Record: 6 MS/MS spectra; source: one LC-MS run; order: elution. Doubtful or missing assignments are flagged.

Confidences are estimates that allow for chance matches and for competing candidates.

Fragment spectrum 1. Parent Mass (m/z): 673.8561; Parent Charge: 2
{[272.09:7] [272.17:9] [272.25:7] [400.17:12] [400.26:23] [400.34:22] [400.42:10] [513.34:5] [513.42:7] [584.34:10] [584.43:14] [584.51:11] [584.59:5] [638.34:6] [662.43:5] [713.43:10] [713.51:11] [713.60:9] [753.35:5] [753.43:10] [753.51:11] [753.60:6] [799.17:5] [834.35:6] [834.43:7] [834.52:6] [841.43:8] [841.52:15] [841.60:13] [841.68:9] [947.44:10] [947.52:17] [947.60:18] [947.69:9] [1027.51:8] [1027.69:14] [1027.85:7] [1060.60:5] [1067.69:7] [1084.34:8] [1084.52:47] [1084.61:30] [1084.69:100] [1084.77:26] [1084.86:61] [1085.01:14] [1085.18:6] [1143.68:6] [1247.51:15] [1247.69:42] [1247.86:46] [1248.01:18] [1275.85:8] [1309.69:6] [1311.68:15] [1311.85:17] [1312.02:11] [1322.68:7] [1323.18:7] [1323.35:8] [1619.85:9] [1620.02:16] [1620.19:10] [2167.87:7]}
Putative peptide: VYGGEQEAIKPR [high, 90%]
Peaks accounted for:
1084.69  y10
1247.86  y11
400.26  y3
947.60  b9
841.52  y7
584.43  y5
1027.69  y9
713.51  y6
272.17  y2
1067.69  y10-NH3
834.43  b8
513.42  y4

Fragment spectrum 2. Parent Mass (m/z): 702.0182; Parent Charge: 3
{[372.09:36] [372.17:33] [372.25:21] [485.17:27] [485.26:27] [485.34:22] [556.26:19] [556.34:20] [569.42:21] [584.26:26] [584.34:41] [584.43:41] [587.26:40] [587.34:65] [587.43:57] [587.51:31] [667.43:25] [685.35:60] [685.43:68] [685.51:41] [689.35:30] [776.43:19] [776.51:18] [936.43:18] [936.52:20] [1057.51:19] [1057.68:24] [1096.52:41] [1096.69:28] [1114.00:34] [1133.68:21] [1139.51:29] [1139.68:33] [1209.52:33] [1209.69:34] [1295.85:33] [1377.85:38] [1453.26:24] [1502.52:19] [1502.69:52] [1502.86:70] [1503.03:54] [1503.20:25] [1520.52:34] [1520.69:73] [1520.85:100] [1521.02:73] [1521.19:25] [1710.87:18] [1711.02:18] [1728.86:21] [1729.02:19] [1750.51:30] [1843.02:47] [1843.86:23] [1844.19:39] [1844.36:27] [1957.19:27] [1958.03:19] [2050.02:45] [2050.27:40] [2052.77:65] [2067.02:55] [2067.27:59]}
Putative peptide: LENNITPIIC[Carbamidomethyl]C[Carbamidomethyl]GETLQTK [high, 90%]
Peaks accounted for:
1520.85  y13
685.43  b6
584.43  b5
1096.52  y9
1209.69  y10
667.43  b6-H2O
1728.86  b15
556.34  a5
936.52  y8
776.43  y7
1710.87  b15-H2O

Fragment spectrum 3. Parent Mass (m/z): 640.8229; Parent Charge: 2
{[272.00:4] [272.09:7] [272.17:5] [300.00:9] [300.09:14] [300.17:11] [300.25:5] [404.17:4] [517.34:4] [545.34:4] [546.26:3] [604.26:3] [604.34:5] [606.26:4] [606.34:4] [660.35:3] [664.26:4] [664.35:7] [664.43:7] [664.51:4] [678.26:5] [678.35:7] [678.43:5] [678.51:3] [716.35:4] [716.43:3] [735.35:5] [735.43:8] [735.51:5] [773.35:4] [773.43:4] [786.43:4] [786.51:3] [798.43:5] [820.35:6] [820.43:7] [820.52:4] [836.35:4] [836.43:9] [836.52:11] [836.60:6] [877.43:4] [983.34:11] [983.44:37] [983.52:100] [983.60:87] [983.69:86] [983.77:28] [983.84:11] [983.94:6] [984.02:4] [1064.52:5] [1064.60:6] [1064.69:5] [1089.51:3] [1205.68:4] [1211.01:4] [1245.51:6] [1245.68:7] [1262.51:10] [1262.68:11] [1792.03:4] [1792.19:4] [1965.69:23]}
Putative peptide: SEDLTAFLQEK [moderate, 70%]
Peaks accounted for:
836.52  y7
735.43  y6
664.43  y5
1064.60  y9
877.43  b8
517.34  y4
404.17  y3
546.26  b5

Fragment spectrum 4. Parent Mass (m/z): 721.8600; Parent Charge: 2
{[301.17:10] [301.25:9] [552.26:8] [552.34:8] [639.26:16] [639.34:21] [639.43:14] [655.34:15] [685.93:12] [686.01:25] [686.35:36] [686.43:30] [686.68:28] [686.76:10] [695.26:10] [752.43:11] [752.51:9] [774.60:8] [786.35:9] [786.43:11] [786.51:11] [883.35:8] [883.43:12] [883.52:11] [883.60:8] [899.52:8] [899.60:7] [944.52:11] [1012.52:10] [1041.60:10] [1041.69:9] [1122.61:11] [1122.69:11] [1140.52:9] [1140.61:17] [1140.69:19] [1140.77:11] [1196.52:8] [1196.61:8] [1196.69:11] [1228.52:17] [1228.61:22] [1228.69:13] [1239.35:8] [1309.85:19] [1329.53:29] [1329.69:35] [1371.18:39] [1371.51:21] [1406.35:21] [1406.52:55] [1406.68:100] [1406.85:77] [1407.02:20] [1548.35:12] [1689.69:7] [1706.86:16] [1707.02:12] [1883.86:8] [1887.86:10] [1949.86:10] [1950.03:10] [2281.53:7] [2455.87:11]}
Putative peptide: LTTDEMISYLEK [high, 90%]
Peaks accounted for:
1329.69  y11
1228.61  y10
639.34  y5
883.43  y7
752.43  y6
786.51  b7-H2O
1012.52  y8
552.34  y4

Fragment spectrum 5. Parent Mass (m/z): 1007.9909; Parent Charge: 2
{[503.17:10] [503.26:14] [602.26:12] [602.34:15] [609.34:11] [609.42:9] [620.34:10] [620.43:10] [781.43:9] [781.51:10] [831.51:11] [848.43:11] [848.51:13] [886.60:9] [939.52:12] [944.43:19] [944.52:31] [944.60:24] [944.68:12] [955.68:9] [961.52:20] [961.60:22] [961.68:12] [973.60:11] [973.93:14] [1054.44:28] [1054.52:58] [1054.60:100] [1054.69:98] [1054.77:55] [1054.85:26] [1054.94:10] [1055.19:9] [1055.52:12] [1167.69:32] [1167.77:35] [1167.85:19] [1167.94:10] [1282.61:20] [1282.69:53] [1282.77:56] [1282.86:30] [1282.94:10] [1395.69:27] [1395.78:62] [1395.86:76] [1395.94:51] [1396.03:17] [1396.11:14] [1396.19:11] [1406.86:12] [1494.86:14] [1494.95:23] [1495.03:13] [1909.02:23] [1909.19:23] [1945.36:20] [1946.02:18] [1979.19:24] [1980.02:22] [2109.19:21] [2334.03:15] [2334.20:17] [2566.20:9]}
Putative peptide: ENNYVLDIN[Deamidated]GTTAYLWK [high, 90%]
Peaks accounted for:
1054.60  y9
1395.86  y12
1282.77  y11
1167.77  y10
944.52  b8-NH3
1494.95  y13
961.60  b8
602.34  b5-H2O
503.26  b4-H2O
848.51  b7
939.52  y8
1406.86  b13
609.34  y4
831.51  b7-NH3
620.43  b5
781.51  y6
886.60  y15^2

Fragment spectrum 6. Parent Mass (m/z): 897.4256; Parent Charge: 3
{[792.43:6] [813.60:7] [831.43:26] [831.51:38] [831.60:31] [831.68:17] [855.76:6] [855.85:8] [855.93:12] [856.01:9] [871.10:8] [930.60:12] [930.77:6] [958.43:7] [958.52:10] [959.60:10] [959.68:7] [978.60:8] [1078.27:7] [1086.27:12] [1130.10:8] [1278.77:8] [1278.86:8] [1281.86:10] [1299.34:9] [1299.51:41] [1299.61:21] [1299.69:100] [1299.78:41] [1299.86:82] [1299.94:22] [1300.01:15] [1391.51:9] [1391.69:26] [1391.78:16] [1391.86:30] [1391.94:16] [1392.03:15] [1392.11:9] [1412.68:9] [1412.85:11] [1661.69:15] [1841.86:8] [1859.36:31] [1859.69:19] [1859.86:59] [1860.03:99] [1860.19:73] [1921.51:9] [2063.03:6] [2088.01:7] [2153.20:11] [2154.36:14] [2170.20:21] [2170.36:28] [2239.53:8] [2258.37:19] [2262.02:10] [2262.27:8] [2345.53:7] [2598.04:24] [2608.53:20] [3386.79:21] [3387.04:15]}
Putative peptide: FADVSPTIFEGNIPDEWDGLDAGPK [high, 90%]
Peaks accounted for:
1299.69  y12
1860.03  y17
831.51  b8
1391.86  b13
2258.37  y21
2154.36  y20-H2O iso1
1086.27  y20^2
930.60  y17^2
2153.20  y20-H2O
1412.85  y13
958.52  y9
978.60  b9
1841.86  y17-H2O
1278.86  b12
813.60  b8-H2O
2063.03  a19
792.43  y15^2

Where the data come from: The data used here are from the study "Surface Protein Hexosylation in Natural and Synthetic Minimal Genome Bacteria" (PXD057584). The study's record names Mycoplasmoides genitalium G37 and Mycoplasma mycoides subsp. capri str. GM12. Experimental condition: strain: JCVI-Syn3A; material: membrane-enriched cell fraction; genotype: synthetic minimal genome; medium: SP4 medium with 3 mg/mL maltose; time: stationary phase; extract: trypsin/Lys-C digest, C18 cleanup. Enzymatic digestion was performed using trypsin. The instrument was LTQ Orbitrap Velos Pro. MS2 resolution: low (0.5 m/z tolerance).